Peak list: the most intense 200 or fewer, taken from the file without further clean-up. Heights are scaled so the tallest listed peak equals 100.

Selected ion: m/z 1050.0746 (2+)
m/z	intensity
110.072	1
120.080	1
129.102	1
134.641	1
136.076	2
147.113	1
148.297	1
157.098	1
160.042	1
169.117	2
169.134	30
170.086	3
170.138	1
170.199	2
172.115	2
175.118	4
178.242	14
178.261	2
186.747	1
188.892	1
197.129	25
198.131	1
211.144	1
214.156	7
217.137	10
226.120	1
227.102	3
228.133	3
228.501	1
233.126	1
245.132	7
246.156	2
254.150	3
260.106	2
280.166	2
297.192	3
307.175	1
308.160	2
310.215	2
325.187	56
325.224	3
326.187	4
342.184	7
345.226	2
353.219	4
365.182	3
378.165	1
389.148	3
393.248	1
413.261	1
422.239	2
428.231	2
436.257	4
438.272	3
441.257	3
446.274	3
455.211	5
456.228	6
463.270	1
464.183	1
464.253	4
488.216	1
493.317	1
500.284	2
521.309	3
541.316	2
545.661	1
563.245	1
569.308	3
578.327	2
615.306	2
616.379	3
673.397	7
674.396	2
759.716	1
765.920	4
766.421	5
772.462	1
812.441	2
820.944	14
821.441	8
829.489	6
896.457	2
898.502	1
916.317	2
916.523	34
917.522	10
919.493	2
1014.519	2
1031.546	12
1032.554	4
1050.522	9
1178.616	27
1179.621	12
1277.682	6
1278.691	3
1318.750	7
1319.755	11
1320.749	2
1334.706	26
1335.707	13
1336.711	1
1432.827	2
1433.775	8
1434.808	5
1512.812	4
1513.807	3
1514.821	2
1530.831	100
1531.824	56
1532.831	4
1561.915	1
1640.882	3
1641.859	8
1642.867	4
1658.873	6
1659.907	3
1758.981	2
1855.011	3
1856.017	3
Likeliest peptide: MLPVQPVGVFDSGVGGLTVAR - very strong
Molecular formula: C94H155N25O27S | Explained intensity: 80% | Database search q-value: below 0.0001 | Observed mass: 2098.135 Da | Residues whose order the peaks leave open: M1-L2, G16-L17
Identified fragments:
120.080,imm. F
129.102,int VG-CO
157.098,int VG
169.134,int PV-CO
170.138,int PV-CO 13C
175.118,y1
197.129,int PV
198.131,int PV 13C
211.144,int LP
217.137,a2
226.120,int QP
228.133,int VQ
245.132,b2
246.156,y2
254.150,int PVG
310.215,int LPV
325.187,int PVQ
326.187,int PVQ 13C
342.184,b3
345.226,y3
353.219,int PVGV
413.261,a4
422.239,int PVQP
438.272,int LPVQ
441.257,b4
446.274,y4
500.284,int PVGVF
521.309,int PVQPV
541.316,a5
569.308,b5
578.327,int PVQPVG
616.379,y6
673.397,y7
674.396,y7 13C
765.920,y16++
766.421,y16++ 13C
772.462,y8
820.944,y17-H2O++
821.441,y17-H2O++ 13C
829.489,y9
898.502,y10-H2O
916.523,y10
917.522,y10 13C
919.493,y19-NH3++
1014.519,y11-NH3
1031.546,y11
1032.554,y11 13C
1178.616,y12
1179.621,y12 13C
1277.682,y13
1278.691,y13 13C
1334.706,y14
1335.707,y14 13C
1336.711,y14 13C2
1433.775,y15
1512.812,y16-H2O
1513.807,y16-H2O 13C
1514.821,y16-H2O 13C2
1530.831,y16
1531.824,y16 13C
1532.831,y16 13C2
1640.882,y17-H2O
1641.859,y17-NH3
1642.867,y17-NH3 13C
1658.873,y17
1855.011,y19
1856.017,y19 13C

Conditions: The sample is from Moorella thermoacetica ATCC 39073. Experimental condition: strain: ATCC 39073. Protease: trypsin. Note that the data were acquired on Orbitrap Fusion Lumos with HCD fragmentation.